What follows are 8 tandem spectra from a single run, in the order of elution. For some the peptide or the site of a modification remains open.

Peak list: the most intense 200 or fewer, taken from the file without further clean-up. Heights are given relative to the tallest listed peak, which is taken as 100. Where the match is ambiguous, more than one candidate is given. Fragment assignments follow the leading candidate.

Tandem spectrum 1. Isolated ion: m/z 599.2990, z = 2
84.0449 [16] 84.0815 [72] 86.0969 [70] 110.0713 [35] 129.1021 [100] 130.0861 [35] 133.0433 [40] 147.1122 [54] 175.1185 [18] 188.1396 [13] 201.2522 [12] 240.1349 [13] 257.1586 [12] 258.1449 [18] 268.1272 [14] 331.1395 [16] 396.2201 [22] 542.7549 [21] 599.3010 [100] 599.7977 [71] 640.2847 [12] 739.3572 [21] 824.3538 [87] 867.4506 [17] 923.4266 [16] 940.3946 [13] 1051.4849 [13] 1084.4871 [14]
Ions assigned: 84.0449 (Q-NH3 immonium), 84.0815 (K-NH3 immonium), 86.0969 (L/I immonium), 129.1021 (y1-H2O+), 130.0861 (y1-NH3+), 133.0433 (C(cam) immonium), 147.1122 (y1+), 257.1586 (y2-H2O+), 258.1449 (y2-NH3+), 331.1395 (b3+), 542.7549 (y9++), 640.2847 (y5+), 739.3572 (y6+), 824.3538 (b7+), 867.4506 (y7+), 923.4266 (b8+), 1051.4849 (b9+), 1084.4871 (y9+)
Sequence: LGC[+57.0215]KVEDVQK with a sodium ion in place of a proton (+21.982 Da); the site is not settled
Assignment confidence: strong

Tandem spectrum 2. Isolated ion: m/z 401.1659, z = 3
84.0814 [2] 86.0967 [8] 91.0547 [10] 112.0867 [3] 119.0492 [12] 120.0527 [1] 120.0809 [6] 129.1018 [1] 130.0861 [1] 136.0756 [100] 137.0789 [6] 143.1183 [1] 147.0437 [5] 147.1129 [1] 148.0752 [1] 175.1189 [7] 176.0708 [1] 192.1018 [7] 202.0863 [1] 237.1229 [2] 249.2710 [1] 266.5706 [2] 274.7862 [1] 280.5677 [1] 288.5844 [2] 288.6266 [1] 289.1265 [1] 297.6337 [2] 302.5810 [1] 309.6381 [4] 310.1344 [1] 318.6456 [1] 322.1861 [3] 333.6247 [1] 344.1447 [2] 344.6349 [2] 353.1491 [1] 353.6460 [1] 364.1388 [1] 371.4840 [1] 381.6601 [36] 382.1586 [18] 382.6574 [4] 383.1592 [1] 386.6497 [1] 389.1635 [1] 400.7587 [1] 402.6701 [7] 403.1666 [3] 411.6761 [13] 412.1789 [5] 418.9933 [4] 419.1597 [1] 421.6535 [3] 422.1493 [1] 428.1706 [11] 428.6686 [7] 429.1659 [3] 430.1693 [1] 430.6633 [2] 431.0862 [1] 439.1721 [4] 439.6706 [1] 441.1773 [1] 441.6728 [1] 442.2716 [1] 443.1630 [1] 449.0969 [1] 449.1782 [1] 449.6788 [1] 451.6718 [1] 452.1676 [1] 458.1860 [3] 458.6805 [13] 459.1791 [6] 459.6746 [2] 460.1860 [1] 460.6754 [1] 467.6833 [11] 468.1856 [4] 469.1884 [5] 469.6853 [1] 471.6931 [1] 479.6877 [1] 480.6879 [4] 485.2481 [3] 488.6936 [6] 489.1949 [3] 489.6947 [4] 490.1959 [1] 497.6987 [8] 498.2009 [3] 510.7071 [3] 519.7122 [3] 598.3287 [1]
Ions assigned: 86.0967 (L/I immonium), 112.0867 (R-NH3 immonium), 120.0809 (F immonium), 136.0756 (Y immonium), 137.0789 (Y immonium isotope), 175.1189 (y1+), 237.1229 (a2+), 274.7862 (y6+++), 322.1861 (y2+), 403.1666 (y6-NH3++), 411.6761 (y6++), 412.1789 (y6++ isotope), 419.1597 (b4-H2O+), 469.1884 (y7++), 485.2481 (y3+), 510.7071 (y8-H2O++), 519.7122 (y8++), 598.3287 (y4+)
Sequence: YTDGEIYFR and a calcium ion in place of two protons (+37.947 Da), position not fixed by the fragments
Assignment confidence: weak

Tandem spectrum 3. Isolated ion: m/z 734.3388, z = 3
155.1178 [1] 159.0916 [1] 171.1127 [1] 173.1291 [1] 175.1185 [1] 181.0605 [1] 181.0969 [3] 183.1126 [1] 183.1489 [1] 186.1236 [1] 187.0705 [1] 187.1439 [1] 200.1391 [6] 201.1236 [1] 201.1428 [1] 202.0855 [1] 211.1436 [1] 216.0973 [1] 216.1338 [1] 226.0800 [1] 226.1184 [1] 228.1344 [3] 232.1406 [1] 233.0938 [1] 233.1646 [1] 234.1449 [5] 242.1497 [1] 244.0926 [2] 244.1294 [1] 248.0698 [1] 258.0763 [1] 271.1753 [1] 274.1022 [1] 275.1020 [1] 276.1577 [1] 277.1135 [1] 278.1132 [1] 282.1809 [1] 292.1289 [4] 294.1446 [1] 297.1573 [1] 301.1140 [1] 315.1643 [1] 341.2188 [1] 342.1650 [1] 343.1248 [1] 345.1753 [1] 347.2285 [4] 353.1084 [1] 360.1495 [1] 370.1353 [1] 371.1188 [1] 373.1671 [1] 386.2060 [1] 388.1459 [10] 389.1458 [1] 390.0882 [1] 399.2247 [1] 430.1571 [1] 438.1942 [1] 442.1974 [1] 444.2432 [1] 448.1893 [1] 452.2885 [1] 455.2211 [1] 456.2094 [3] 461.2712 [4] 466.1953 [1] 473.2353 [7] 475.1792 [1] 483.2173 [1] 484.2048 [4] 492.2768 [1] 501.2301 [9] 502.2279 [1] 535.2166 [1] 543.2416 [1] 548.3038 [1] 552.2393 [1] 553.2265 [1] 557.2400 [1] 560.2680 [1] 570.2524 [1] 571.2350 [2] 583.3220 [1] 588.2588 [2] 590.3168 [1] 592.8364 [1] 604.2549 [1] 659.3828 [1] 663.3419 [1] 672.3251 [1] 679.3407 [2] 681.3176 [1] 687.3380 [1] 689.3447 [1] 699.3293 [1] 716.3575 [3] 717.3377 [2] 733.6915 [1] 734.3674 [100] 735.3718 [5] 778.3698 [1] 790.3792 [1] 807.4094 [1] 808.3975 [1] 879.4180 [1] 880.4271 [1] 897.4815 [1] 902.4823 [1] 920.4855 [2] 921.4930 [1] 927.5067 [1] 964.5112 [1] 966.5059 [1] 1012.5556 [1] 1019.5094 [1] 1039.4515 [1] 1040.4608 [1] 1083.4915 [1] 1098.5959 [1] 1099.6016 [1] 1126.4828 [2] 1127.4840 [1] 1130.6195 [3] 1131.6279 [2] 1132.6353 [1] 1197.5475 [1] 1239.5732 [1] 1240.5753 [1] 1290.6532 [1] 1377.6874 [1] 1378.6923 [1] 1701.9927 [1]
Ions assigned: 216.1338 (y2-H2O+), 234.1449 (y2+), 275.1020 (b2-NH3+), 292.1289 (b2+), 345.1753 (y3-H2O+), 548.3038 (y4+), 679.3407 (y5+), 689.3447 (y11++), 790.3792 (y6-NH3+), 807.4094 (y6+), 902.4823 (y7-H2O+), 920.4855 (y7+), 921.4930 (y7+ isotope), 1130.6195 (y9+), 1131.6279 (y9+ isotope), 1132.6353 (y9+ 2nd isotope), 1290.6532 (y10+), 1377.6874 (y11+), 1378.6923 (y11+ isotope)
Sequence: YQLGSDC[+57.0215]SC[+57.0215]PILQMK[+57.0215]ESK
Assignment confidence: moderate

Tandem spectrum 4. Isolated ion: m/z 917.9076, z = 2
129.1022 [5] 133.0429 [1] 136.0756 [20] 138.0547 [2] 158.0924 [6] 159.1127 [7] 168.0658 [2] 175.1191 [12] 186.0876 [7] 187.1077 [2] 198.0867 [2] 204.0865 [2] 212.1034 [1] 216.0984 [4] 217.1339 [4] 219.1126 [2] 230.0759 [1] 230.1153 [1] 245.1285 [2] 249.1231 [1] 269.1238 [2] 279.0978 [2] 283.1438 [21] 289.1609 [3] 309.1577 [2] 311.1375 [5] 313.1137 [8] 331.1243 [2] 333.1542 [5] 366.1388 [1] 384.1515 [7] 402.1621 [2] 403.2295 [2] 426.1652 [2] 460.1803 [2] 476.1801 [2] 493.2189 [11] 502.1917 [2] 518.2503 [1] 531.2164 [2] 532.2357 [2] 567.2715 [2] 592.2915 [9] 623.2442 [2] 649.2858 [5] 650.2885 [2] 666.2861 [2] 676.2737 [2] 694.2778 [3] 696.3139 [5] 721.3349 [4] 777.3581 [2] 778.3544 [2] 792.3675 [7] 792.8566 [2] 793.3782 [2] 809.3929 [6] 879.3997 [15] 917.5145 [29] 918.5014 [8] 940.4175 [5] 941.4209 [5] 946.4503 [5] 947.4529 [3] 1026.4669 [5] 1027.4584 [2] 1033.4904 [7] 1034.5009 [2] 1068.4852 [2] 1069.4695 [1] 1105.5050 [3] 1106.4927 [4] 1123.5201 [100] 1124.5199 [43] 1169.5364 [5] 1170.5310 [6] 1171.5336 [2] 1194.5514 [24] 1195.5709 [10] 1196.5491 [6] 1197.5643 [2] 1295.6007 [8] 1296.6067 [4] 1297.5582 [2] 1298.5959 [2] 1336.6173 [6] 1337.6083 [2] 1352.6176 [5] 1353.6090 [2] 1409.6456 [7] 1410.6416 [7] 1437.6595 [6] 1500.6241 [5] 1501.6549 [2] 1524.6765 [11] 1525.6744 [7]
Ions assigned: 136.0756 (Y immonium), 158.0924 (a2+), 175.1191 (y1+), 186.0876 (b2+), 289.1609 (y3+), 333.1542 (b3+), 567.2715 (y5+), 696.3139 (y6+), 792.3675 (y7-NH3+), 793.3782 (y7-NH3+ isotope), 809.3929 (y7+), 946.4503 (y8+), 947.4529 (y8+ isotope), 1033.4904 (y9+), 1034.5009 (y9+ isotope), 1196.5491 (y10+), 1336.6173 (y12-CH4SO+), 1437.6595 (y13-CH4SO+), 1501.6549 (y13+)
Sequence: NAFTGM[+15.9949]YSHLEMFGGR as its M+1 isotope
Assignment confidence: very strong
Intensity explained: 19%

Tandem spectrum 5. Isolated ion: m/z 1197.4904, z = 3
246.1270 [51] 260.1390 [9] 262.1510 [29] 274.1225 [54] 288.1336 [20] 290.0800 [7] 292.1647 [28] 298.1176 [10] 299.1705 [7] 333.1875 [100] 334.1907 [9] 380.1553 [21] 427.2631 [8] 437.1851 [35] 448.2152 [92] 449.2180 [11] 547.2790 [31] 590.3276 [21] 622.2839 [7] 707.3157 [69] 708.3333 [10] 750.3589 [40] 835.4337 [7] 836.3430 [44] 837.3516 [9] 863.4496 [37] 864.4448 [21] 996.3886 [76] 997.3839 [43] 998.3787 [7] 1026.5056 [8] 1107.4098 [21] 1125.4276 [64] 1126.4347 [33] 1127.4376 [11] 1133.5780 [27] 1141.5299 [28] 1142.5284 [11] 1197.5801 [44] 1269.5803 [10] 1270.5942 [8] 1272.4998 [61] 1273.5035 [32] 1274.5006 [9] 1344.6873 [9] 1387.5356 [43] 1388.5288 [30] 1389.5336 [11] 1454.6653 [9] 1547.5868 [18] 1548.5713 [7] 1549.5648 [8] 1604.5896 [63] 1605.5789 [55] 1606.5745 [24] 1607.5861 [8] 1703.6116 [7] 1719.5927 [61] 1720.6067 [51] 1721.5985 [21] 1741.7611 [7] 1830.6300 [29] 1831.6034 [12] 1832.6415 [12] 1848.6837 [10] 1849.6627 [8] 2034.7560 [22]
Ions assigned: 246.1270 (a2+), 260.1390 (int TW-CO), 262.1510 (y2+), 274.1225 (b2+), 288.1336 (int TW), 290.0800 (int EC[+57.0215]), 292.1647 (int YK), 299.1705 (int GQI), 333.1875 (y3+), 334.1907 (y3+ isotope), 427.2631 (int KGQI), 437.1851 (b3+), 448.2152 (y4+), 449.2180 (y4+ isotope), 547.2790 (y5+), 707.3157 (y6+), 750.3589 (b6+), 836.3430 (y7+), 837.3516 (y7+ isotope), 863.4496 (b7+), 996.3886 (y8+), 997.3839 (y8+ isotope), 998.3787 (y8+ 2nd isotope), 1026.5056 (b8+), 1107.4098 (y9-H2O+), 1125.4276 (y9+), 1126.4347 (y9+ isotope), 1127.4376 (y9+ 2nd isotope), 1141.5299 (b9+), 1142.5284 (b9+ isotope), 1269.5803 (b10+), 1270.5942 (b10+ isotope), 1272.4998 (y10+), 1273.5035 (y10+ isotope), 1274.5006 (y10+ 2nd isotope), 1387.5356 (y11+), 1388.5288 (y11+ isotope), 1389.5336 (y11+ 2nd isotope), 1454.6653 (b12+), 1604.5896 (y13+), 1719.5927 (y14+), 1720.6067 (y14+ isotope), 1721.5985 (y14+ 2nd isotope), 1830.6300 (y15-NH3+)
Sequence: C[+57.0215]LYKGQIYDQGQTWQDGC[+57.0215]DFEC[+57.0215]EC[+57.0215]VDASR as its M+2 isotope
Assignment confidence: strong
Runners-up: C[+57.0215]LYKGQIYDQGQTWQ[+0.9840]DGC[+57.0215]DFEC[+57.0215]EC[+57.0215]VDASR as its M+1 isotope (very weak)
Deamidation and a 13C precursor both add about 1 Da.
Intensity explained: 79%

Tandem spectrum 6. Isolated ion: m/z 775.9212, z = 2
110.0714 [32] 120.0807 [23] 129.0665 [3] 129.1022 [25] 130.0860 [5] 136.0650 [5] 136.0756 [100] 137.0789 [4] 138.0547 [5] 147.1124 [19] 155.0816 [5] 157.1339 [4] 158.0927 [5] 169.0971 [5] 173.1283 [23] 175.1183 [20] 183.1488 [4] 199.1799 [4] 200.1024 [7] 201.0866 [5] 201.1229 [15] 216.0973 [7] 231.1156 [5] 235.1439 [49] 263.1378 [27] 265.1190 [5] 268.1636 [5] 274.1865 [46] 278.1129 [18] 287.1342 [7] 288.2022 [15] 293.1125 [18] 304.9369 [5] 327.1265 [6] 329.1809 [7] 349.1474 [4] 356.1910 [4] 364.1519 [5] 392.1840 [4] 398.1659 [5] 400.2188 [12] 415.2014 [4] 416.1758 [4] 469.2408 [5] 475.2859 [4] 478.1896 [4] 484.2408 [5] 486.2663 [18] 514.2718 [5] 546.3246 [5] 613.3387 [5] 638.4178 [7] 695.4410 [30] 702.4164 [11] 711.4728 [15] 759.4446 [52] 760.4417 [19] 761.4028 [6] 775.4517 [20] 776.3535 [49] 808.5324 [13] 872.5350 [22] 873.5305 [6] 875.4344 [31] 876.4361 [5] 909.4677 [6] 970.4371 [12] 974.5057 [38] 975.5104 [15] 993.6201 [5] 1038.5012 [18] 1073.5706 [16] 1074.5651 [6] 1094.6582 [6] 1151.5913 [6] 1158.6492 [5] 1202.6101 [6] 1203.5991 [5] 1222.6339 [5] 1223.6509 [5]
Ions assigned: 129.1022 (y1-H2O+), 130.0860 (y1-NH3+), 136.0756 (Y immonium), 137.0789 (Y immonium isotope), 147.1124 (y1+), 235.1439 (a2+), 263.1378 (b2+), 268.1636 (int IGP), 287.1342 (int TNA), 356.1910 (int NAIG), 392.1840 (b3+), 400.2188 (int TNAI), 415.2014 (int GPLM[+15.9949]), 416.1758 (int ETNA), 638.4178 (y6-CH4SO+), 695.4410 (y7-CH4SO+), 702.4164 (y6+), 759.4446 (y7+), 760.4417 (y7+ isotope), 808.5324 (y8-CH4SO+), 872.5350 (y8+), 873.5305 (y8+ isotope), 1094.6582 (y11-CH4SO+), 1158.6492 (y11+)
Sequence: VYETNAIGPLM[+15.9949]VVK as its M+1 isotope
Assignment confidence: moderate

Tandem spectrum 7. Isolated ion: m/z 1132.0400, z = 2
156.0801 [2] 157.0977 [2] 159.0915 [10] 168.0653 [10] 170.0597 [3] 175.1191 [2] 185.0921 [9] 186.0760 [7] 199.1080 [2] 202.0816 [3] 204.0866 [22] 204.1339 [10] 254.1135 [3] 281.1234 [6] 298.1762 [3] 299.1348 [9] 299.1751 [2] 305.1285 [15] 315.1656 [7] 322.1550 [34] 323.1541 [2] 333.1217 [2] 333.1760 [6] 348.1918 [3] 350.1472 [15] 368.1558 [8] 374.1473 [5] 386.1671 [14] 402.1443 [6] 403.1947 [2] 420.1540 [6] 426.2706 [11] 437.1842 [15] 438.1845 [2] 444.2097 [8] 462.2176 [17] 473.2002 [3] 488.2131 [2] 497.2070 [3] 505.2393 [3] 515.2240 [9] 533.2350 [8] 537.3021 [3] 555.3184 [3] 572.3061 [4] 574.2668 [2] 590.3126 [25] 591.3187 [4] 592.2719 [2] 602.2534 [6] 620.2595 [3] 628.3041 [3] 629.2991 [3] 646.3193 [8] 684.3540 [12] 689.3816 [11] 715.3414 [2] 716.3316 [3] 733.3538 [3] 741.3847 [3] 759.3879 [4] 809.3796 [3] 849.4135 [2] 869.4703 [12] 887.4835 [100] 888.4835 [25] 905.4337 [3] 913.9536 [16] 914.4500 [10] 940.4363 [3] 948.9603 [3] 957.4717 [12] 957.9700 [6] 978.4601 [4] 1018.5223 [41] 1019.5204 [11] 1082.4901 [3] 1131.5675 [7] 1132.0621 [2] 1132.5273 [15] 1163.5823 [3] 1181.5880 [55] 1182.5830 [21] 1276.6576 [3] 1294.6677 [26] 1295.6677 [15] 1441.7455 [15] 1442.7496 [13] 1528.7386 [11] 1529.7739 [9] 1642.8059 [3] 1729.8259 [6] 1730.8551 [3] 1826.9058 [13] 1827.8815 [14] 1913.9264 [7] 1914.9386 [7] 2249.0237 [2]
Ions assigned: none made
Sequence: not identified

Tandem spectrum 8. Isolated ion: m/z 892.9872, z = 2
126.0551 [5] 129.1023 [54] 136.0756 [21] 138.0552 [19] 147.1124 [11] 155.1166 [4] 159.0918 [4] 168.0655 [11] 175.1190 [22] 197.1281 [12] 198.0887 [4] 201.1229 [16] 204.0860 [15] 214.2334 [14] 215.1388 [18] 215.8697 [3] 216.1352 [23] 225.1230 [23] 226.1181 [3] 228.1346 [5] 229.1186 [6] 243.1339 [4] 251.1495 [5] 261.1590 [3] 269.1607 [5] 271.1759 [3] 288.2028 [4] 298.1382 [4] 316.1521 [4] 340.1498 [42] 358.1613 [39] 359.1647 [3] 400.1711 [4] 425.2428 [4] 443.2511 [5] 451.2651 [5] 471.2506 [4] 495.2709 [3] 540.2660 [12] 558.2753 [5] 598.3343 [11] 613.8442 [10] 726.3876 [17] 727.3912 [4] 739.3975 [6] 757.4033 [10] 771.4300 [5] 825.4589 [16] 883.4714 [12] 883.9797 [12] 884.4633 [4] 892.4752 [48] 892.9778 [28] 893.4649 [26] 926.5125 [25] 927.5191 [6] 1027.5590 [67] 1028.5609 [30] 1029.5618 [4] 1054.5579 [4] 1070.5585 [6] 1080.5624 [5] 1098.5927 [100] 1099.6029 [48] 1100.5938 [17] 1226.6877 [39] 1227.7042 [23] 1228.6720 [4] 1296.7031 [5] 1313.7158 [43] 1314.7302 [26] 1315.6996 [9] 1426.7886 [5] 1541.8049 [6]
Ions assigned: 136.0756 (Y immonium), 175.1190 (y1+), 201.1229 (int LS), 215.1388 (a2+), 216.1352 (int SK), 225.1230 (b2-H2O+), 228.1346 (int VQ), 229.1186 (int LD), 243.1339 (b2+), 271.1759 (y2-NH3+), 288.2028 (y2+), 298.1382 (int DLS-H2O), 316.1521 (int DLS), 340.1498 (b3-H2O+), 358.1613 (b3+), 359.1647 (b3+ isotope), 443.2511 (a4+), 451.2651 (y3+), 471.2506 (b4+), 540.2660 (b5-H2O+), 558.2753 (b5+), 598.3343 (y4+), 613.8442 (y10++), 726.3876 (y5+), 727.3912 (y5+ isotope), 739.3975 (b7-H2O+), 757.4033 (b7+), 771.4300 (y13++), 825.4589 (y6+), 883.4714 (precursor-H2O++), 883.9797 (precursor-H2O++ isotope), 926.5125 (y7+), 927.5191 (y7+ isotope), 1027.5590 (y8+), 1028.5609 (y8+ isotope), 1029.5618 (y8+ 2nd isotope), 1098.5927 (y9+), 1099.6029 (y9+ isotope), 1226.6877 (y10+), 1296.7031 (y11-NH3+), 1313.7158 (y11+), 1314.7302 (y11+ isotope), 1315.6996 (b12-H2O+), 1426.7886 (y12+), 1541.8049 (y13+)
Sequence: ELDLSKATTVQFYLR as its M+1 isotope
Assignment confidence: very strong
Intensity explained: 69%

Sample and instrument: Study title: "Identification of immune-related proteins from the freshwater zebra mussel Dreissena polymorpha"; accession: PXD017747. This sample is of Dreissena polymorpha origin. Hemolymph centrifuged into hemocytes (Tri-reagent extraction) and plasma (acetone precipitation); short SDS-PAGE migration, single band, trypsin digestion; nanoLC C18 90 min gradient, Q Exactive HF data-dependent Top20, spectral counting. Protein cleavage by trypsin. Analysis was carried out on Q Exactive HF.